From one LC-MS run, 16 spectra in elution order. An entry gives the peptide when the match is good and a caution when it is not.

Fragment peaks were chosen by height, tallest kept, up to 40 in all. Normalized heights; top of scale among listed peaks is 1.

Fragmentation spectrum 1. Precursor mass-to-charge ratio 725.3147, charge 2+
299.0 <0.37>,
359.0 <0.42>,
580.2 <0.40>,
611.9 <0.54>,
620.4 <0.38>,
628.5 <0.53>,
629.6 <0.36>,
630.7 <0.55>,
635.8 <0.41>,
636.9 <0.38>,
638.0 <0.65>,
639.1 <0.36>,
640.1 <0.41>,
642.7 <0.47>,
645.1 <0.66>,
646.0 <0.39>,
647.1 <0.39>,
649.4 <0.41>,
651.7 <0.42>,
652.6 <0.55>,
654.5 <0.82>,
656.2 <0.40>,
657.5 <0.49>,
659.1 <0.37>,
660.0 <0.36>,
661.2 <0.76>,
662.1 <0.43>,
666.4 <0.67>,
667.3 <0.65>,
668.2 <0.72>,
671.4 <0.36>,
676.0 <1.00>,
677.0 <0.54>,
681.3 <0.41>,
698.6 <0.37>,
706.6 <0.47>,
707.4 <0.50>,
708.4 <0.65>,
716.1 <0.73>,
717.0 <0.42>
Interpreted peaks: -
Best hit: no confident match

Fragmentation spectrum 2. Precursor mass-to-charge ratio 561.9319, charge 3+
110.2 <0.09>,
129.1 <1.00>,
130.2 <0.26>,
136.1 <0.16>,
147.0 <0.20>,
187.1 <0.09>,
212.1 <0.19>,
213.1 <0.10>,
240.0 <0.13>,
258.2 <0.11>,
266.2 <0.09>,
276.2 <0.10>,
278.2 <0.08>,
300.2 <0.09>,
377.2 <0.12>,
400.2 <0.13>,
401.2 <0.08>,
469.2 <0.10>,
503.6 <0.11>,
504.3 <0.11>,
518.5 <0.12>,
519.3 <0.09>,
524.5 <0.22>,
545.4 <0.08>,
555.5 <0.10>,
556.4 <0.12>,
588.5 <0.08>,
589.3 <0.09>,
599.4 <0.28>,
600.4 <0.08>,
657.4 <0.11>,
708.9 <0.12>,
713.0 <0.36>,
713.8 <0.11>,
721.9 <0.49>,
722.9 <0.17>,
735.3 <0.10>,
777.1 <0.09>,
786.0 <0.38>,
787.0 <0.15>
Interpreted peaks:
- y1-H2O, 129.1
- b11(2+), 713.0
- y1, 147.0
- imm Y, 136.1
Best hit: EEMQKQ[Deamidated]YEEDILK
Probability: 0.25
Other contenders: EEMQ[Deamidated]KQYEEDILK (prob. 0.25); EEMQKQYEEDILK picked at isotope +1 (prob. 0.10)

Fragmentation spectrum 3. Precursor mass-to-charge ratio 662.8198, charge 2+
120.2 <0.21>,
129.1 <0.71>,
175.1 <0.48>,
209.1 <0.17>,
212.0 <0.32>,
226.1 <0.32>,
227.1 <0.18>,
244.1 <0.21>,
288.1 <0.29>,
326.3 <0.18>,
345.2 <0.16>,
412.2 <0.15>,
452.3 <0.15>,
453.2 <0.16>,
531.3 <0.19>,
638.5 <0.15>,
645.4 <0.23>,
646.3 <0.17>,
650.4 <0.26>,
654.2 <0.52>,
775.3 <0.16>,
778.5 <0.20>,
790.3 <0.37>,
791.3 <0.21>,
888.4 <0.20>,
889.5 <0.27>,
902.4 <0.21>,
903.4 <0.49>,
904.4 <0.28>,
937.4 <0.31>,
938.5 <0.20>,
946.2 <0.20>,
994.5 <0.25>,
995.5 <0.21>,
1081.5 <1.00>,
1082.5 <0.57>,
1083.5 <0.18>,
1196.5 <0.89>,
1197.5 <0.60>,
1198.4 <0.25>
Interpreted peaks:
- y9, 1081.5
- y10, 1196.5
- y10+i, 1197.5
- y9+i, 1082.5
- y1, 175.1
- y6, 790.3
- b2-H2O, 226.1
- y7, 937.4
- y2, 288.1
- y8, 994.5
- imm F, 120.2
- y6+i, 791.3
- b2, 244.1
- y7+i, 938.5
- y4, 531.3
Best hit: KDSGFQMNQ[Deamidated]LR
Probability: 0.75
Other contenders: KDSGFQMN[Deamidated]QLR (prob. 0.15)
The doubt is over which residue is modified.

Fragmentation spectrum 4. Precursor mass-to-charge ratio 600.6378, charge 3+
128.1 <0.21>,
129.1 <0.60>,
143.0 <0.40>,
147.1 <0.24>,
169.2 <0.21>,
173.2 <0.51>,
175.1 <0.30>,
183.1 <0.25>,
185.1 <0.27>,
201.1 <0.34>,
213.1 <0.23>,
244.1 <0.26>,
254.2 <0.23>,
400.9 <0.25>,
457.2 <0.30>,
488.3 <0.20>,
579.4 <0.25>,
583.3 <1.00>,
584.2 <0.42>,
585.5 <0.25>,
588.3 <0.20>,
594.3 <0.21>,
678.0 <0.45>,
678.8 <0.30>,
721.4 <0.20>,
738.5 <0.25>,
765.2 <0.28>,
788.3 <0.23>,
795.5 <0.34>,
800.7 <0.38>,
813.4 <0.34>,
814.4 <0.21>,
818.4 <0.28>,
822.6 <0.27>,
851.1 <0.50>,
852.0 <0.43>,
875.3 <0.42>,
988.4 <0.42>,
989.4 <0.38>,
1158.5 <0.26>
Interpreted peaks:
- y1-H2O, 129.1
- a2, 173.2
- y17(2+), 851.1
- y13(2+), 678.0
- y9, 988.4
- y8, 875.3
- y16(2+), 800.7
- b2, 201.1
- y15(2+), 765.2
- b17-H2O(2+), 818.4
- y11, 1158.5
- a3, 244.1
- b2-H2O, 183.1
- y1, 147.1
- b3-H2O or y4(2+), 254.2
- y7, 788.3
- y5, 594.3
- y14(2+), 721.4
Best hit: VTASSPVAVLSGHSC[Carbamidomethyl]AQ[Deamidated]K
Probability: 0.85
PTMs: carbamidomethylation on C15 and deamidation on Q17
Elemental formula: C75H126N22O27S
Bonds covered: 11 of 17

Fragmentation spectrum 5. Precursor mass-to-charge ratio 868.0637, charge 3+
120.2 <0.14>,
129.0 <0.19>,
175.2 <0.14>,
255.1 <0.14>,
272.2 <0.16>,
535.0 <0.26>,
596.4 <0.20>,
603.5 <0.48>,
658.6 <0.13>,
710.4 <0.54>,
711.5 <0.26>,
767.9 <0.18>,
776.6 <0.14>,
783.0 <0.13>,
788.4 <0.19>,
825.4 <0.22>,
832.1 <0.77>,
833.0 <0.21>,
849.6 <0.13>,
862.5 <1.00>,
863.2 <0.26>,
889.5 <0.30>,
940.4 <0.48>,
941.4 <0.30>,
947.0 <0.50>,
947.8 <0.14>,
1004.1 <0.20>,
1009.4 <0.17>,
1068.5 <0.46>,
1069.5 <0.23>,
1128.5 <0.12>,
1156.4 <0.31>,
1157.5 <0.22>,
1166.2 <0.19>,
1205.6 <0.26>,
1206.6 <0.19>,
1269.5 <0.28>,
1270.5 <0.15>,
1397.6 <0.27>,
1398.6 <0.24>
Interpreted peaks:
- p-H2O(3+), 862.5
- y14(2+), 832.1
- b9, 940.4
- y15(2+), 889.5
- b9+i, 941.4
- b12-H2O, 1269.5
- b22-H2O(2+), 1205.6
- b8, 825.4
- b21(2+), 1166.2
- b18(2+), 1009.4
- y2, 272.2
- b12-H2O+i, 1270.5
- imm F, 120.2
- y2-NH3, 255.1
- y1, 175.2
- y11(2+), 658.6
Best hit: TPHC[Carbamidomethyl]SGANDFEAPFEQ[Deamidated]RASLNPR
Probability: 0.65
Other contenders: TPHC[Carbamidomethyl]SGANDFEAPFEQRASLN[Deamidated]PR (prob. 0.20)
The doubt is over which residue is modified.

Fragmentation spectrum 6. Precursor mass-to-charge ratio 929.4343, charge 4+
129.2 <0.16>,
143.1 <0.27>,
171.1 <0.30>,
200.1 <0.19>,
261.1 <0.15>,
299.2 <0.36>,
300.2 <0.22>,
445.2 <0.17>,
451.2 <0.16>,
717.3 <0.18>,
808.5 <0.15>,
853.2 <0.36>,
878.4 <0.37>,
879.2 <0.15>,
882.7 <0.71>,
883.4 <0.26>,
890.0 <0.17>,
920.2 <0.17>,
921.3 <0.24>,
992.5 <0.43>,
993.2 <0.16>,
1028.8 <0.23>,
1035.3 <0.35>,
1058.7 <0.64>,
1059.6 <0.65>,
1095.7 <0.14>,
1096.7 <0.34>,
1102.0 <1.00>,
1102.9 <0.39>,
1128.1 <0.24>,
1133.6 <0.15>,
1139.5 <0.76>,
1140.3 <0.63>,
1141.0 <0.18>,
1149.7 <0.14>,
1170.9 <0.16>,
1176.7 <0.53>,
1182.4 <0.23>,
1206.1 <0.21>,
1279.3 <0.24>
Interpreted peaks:
- y28(3+), 1102.0
- b20(2+), 1176.7
- y25(3+), 992.5
- b3, 299.2
- y22(3+), 853.2
- y26(3+), 1035.3
- b2, 171.1
- a2, 143.1
- b8-H2O, 883.4
- y22(2+), 1279.3
- b16-H2O(2+) or b16-NH3(2+), 921.3
- y30(3+), 1182.4
- y18(2+), 1028.8
- y31(3+), 1206.1
- y16-H2O(2+), 920.2
- y4, 445.2
- b8(2+), 451.2
- y1-H2O, 129.2
- y2, 261.1
- y14(2+), 808.5
- y10, 1149.7
Best hit: VAQLEAQ[Deamidated]C[Carbamidomethyl]QEPC[Carbamidomethyl]KDTVQIHDITGKDC[Carbamidomethyl]Q[Deamidated]DIANK
Probability: 0.25
Other contenders: VAQLEAQC[Carbamidomethyl]Q[Deamidated]EPC[Carbamidomethyl]KDTVQIHDITGKDC[Carbamidomethyl]Q[Deamidated]DIANK (prob. 0.20); VAQ[Deamidated]LEAQC[Carbamidomethyl]QEPC[Carbamidomethyl]KDTVQIHDITGKDC[Carbamidomethyl]Q[Deamidated]DIANK (prob. 0.10); VAQLEAQC[Carbamidomethyl]QEPC[Carbamidomethyl]KDTVQ[Deamidated]IHDITGKDC[Carbamidomethyl]QDIANK picked at isotope +1 (prob. 0.10)

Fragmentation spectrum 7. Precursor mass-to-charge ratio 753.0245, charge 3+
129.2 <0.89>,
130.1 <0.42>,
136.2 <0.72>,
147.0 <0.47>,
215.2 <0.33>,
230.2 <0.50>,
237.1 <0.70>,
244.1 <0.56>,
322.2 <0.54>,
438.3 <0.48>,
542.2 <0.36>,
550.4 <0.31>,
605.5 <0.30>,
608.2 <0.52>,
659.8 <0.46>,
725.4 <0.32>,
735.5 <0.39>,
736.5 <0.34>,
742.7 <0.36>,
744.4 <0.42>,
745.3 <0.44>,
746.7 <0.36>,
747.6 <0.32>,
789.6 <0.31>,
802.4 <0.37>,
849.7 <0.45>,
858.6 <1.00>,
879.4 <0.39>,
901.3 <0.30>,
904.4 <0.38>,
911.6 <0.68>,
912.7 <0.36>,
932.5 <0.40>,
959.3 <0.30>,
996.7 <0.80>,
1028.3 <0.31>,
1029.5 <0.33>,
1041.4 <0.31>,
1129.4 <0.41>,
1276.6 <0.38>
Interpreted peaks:
- y14(2+), 858.6
- y1-H2O, 129.2
- imm Y, 136.2
- b10(2+), 608.2
- y1, 147.0
- y7, 879.4
- b6, 802.4
- b12(2+), 746.7
- b4, 542.2
- y9(2+), 550.4
Best hit: KCYFPYLENGYNQNYGRK
Probability: 0.80

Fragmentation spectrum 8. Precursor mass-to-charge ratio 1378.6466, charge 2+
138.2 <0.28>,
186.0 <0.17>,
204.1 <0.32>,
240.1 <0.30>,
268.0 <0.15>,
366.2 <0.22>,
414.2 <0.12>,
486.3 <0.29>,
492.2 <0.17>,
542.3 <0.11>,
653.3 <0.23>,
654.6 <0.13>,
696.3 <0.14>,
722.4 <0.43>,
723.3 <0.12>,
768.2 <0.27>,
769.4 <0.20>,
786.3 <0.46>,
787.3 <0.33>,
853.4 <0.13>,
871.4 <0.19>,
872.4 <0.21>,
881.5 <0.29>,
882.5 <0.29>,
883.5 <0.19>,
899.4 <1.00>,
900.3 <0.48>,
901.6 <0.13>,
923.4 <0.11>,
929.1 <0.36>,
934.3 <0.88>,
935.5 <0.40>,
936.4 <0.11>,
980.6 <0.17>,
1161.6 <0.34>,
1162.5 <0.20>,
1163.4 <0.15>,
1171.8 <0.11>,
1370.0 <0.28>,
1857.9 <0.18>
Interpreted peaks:
- b8, 899.4
- y8, 934.3
- b8+i, 900.3
- b7, 786.3
- y6, 722.4
- y8+i, 935.5
- y17(2+), 929.1
- y10, 1161.6
- b8-H2O, 881.5
- p-NH3(2+), 1370.0
- b7-H2O, 768.2
- b6-H2O, 653.3
- y10+i, 1162.5
- a8 or y16-H2O(2+), 871.4
- y4, 492.2
- b3-H2O, 268.0
- b4, 414.2
- y6+i, 723.3
- y21(2+), 1171.8
- b5, 542.3
Best hit: EGVQKEDIPPADLSDQVPDTESETR picked at isotope +1
Probability: 0.75
Other contenders: EGVQKEDIPPADLSDQ[Deamidated]VPDTESETR (prob. 0.10)

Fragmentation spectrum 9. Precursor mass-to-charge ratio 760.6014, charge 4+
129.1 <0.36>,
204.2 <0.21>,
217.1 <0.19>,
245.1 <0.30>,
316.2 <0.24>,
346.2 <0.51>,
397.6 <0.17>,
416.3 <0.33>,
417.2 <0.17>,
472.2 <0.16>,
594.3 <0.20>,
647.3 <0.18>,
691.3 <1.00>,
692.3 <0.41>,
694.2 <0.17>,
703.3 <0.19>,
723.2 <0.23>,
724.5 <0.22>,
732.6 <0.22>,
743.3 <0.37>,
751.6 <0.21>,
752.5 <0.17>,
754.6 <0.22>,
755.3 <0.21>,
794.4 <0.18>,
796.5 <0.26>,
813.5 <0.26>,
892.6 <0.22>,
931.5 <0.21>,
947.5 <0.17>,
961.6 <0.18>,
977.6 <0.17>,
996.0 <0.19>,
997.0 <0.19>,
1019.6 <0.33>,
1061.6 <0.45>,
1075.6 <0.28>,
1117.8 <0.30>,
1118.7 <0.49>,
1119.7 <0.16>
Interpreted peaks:
- y6, 691.3
- y6(2+), 346.2
- b20(2+), 1061.6
- y6+i, 692.3
- b6, 723.2
- y5 or b5, 594.3
- b19(2+), 996.0
- b7, 794.4
- b7(2+), 397.6
Best hit: HQEAQEAC[Carbamidomethyl]SSQGLILHGSGMLLPC[Carbamidomethyl]GSDR picked at isotope +1
Probability: 0.80

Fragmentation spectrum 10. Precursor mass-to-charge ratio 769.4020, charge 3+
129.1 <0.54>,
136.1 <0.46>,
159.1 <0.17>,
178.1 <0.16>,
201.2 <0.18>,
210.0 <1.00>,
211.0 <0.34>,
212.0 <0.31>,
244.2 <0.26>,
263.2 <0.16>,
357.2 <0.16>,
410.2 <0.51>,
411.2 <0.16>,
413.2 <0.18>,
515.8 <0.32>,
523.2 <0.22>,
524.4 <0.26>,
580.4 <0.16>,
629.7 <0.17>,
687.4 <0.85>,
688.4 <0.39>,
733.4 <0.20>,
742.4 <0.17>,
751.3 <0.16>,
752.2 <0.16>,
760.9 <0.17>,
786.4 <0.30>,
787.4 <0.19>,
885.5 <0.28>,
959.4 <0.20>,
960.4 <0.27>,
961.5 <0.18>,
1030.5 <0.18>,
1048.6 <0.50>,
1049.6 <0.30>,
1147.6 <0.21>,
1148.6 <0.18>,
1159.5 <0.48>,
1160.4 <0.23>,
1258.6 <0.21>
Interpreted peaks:
- y5, 687.4
- y1-H2O, 129.1
- b4-NH3, 410.2
- y8, 1048.6
- b11, 1159.5
- imm Y, 136.1
- y5+i, 688.4
- b10(2+), 515.8
- y6, 786.4
- y8+i, 1049.6
- y7, 885.5
- b11+i, 1160.4
- b12, 1258.6
- y9, 1147.6
- b9, 959.4
- y6+i, 787.4
- b10, 1030.5
- y9+i, 1148.6
- b7, 742.4
- b14(2+), 760.9
- imm W, 159.1
- b11(2+), 580.4
- b4-NH3+i, 411.2
Best hit: KLGQSLDCNAEVYVVPWEKK
Probability: 0.90
PTMs: none
Elemental formula: C104H164N26O31S
Bonds covered: 8 of 19

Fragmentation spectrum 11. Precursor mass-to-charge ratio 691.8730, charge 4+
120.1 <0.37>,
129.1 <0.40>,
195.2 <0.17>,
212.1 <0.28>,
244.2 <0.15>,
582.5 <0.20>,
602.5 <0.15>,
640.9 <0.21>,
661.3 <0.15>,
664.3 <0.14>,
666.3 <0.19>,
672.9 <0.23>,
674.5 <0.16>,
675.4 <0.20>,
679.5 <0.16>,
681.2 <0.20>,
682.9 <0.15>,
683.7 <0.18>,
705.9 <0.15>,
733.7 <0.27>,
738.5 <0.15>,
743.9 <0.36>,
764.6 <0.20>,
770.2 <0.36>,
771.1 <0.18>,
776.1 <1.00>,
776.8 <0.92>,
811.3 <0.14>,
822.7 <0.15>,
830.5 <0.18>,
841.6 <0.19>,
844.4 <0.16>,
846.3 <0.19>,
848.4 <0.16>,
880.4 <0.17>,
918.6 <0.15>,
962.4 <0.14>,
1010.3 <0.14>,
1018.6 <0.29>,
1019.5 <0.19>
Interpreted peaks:
- y21(3+), 776.1
- y1-H2O, 129.1
- y20(3+), 743.9
- b2, 212.1
- b2-NH3, 195.2
- y15(2+), 844.4
- y8, 918.6
- y5, 602.5
- b9, 962.4
Best hit: NPNLPPETVDSLKNILTSNN[Deamidated]IDVKK
Probability: 0.35
Other contenders: NPNLPPETVDSLKNILTSN[Deamidated]NIDVKK (prob. 0.15); NPN[Deamidated]LPPETVDSLKNILTSNNIDVKK (prob. 0.15); NPNLPPETVDSLKN[Deamidated]ILTSNNIDVKK (prob. 0.10)
The doubt is over which residue is modified.

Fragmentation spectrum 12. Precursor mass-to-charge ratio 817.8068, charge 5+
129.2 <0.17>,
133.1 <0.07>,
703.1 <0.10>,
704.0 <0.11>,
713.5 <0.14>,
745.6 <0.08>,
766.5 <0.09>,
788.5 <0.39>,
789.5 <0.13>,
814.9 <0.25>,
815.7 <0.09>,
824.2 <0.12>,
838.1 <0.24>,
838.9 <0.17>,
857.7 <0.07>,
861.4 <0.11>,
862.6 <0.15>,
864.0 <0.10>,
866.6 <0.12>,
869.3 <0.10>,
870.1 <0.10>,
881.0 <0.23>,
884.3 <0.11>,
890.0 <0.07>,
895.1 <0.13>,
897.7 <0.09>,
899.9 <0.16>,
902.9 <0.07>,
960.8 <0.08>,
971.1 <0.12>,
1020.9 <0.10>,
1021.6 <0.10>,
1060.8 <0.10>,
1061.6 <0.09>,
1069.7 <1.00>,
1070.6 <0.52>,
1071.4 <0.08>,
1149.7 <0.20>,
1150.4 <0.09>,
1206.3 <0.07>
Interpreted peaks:
- y18(2+), 1069.7
- b16(2+) or b23(3+), 788.5
- b17(2+), 838.1
- y19(2+), 1149.7
- y18(3+), 713.5
- y20(2+), 1206.3
Best hit: KAPDAGGC[Carbamidomethyl]LHADPDLGVLC[Carbamidomethyl]PTGC[Carbamidomethyl]QLQ[Deamidated]EALLQQERPIR
Probability: 0.15
Other contenders: KAPDAGGC[Carbamidomethyl]LHADPDLGVLC[Carbamidomethyl]PTGC[Carbamidomethyl]Q[Deamidated]LQEALLQQERPIR (prob. 0.15); KAPDAGGC[Carbamidomethyl]LHADPDLGVLC[Carbamidomethyl]PTGC[Carbamidomethyl]QLQEALLQQ[Deamidated]ERPIR (prob. 0.15); KAPDAGGC[Carbamidomethyl]LHADPDLGVLC[Carbamidomethyl]PTGC[Carbamidomethyl]QLQEALLQ[Deamidated]QERPIR (prob. 0.15)
The doubt is over which residue is modified.

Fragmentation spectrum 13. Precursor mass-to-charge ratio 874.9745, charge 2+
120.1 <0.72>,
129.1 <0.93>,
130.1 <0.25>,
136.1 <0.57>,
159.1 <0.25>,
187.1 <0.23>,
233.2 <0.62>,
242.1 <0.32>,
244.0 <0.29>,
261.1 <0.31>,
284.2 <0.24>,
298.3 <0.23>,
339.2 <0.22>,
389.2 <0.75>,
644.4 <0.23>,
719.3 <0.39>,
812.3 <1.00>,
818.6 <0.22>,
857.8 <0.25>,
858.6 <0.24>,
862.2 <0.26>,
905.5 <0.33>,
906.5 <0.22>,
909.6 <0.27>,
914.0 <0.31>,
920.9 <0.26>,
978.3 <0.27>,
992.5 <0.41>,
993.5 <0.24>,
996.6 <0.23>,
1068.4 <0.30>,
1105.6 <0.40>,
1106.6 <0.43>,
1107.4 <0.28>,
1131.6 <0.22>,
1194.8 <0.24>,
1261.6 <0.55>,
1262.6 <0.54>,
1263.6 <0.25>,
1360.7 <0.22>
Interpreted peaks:
- y1-H2O, 129.1
- b3, 389.2
- a2, 233.2
- y12, 1261.6
- y12+i, 1262.6
- y9, 992.5
- y10, 1105.6
- y7, 719.3
- y8, 905.5
- b2, 261.1
- imm W, 159.1
- y9+i, 993.5
- b6, 644.4
- y8+i, 906.5
- y13, 1360.7
Best hit: FIQVGVISWGVVDVCK
Probability: 0.90
PTMs: none
Elemental formula: C82H129N19O21S
Bonds covered: 7 of 15

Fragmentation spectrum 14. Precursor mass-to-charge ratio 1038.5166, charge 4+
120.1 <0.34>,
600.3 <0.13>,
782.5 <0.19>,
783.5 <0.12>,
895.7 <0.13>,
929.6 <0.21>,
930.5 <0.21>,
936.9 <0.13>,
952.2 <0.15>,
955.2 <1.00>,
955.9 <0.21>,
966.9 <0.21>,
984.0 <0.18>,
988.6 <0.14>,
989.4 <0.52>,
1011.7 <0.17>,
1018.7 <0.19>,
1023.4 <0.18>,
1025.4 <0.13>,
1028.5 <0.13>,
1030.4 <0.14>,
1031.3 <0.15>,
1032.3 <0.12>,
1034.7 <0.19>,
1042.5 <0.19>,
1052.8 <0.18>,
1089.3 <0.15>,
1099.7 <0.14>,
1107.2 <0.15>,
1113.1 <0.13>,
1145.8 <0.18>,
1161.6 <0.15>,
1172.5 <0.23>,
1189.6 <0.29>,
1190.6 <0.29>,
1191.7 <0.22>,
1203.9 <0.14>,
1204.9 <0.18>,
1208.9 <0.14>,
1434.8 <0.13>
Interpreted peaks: -
Best hit: not identified

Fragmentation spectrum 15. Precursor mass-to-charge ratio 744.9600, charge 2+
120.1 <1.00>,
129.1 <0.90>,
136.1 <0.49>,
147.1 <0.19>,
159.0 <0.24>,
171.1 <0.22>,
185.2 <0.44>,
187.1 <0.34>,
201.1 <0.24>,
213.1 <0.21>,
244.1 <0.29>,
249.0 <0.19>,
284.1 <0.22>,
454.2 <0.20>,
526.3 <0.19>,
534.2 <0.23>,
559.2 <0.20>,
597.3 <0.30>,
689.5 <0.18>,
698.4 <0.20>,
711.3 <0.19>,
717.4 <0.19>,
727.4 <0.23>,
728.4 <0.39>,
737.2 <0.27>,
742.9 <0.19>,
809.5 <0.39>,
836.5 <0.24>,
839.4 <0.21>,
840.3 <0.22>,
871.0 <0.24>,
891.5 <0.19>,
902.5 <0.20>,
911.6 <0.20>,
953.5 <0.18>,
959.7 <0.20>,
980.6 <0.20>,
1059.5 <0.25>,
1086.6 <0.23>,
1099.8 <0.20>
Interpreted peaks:
- y1-H2O, 129.1
- y2 or b2, 244.1
- b7, 839.4
- y4, 454.2
- a6, 698.4
- y1, 147.1
- y8, 891.5
Best hit: ENQLLKLPVLPPK
Probability: 0.45

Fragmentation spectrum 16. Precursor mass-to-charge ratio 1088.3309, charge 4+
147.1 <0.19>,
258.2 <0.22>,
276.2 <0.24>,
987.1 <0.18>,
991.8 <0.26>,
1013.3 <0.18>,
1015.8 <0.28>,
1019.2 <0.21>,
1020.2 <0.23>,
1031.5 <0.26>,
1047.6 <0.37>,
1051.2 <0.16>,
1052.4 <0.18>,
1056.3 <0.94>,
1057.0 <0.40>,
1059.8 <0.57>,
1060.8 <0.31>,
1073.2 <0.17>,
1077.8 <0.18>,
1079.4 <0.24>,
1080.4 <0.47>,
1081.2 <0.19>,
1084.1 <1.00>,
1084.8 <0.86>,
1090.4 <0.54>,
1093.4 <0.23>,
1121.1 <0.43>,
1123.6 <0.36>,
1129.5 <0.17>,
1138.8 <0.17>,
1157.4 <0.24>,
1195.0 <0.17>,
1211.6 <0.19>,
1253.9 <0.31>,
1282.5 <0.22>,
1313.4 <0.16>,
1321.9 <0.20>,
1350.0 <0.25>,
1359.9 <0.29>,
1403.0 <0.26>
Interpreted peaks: -
Best hit: unassigned

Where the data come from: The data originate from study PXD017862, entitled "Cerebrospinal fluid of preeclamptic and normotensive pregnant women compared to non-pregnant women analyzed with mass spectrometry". The sample was taken from Homo sapiens. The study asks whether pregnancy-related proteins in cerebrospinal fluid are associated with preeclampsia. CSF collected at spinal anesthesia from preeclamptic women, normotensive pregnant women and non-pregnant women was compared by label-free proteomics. Sample conditions: material: cerebrospinal fluid; clinical group: non-pregnant. Enzymatic digestion was performed using trypsin. These are HCD spectra acquired on Orbitrap Fusion Lumos. Fragment tolerance: 0.5 m/z.